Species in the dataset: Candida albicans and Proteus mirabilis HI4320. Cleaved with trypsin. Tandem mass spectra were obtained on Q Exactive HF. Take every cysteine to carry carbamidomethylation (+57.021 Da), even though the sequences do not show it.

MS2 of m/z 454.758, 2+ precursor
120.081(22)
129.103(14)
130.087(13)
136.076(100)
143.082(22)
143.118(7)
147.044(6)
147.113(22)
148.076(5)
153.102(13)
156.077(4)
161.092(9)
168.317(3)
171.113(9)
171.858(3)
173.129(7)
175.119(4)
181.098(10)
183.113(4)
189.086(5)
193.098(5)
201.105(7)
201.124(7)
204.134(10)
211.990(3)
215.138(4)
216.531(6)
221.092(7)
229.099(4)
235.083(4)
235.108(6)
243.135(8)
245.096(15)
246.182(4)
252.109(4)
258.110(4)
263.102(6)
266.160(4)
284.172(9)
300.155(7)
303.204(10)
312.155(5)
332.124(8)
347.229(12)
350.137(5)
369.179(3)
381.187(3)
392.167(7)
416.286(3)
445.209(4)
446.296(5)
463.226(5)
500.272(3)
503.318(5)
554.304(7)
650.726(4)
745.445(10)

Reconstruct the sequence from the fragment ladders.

The precursor appears at m/z 454.758 with charge 2+; its neutral mass is 907.501 Da.

y ions read from the C-terminal end; the starting point is water plus a proton (19.018):
y1 147.113: +128.095 = K
y2 246.182: +99.069 = V
y3 347.229: +101.047 = T
y4 446.296: +99.067 = V
y 745.445: +299.149 = a gap that may be L/I + W (this step gives no order)
Mass difference, last y ion to MH+: 163.06 = Y

b ladder as read from the N-terminus, with a proton (1.007) as the base:
b2 221.092: +220.085 = a gap that may be G + Y (this step gives no order)
b4 463.226: +242.134 = a gap that may be E + L/I, or K + N (this step gives no order)

The complement of y 745.445 lies 57.02 from b 221.092: G

These steps get as far as YG{242.134}VTVK, leaving the gaps open.

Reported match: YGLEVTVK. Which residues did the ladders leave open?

LE weighs 242.127, for the gap of 242.134.
The whole peptide comes to 907.501 Da, against 907.501 measured.

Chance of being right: 0.99
Explained peaks:
147.11: y1+ +K
246.18: y2+ +V
347.23: y3+ +T
446.30: y4+ +V
745.45: y7+ +GLE
221.09: b2+ +YG
463.23: b4+ +LE
129.10: y1-H2O+
130.09: y1-NH3+
215.14: y4-NH3++
445.21: b4-H2O+
193.10: a2+
300.16: int(GLE)
136.08: imm. Y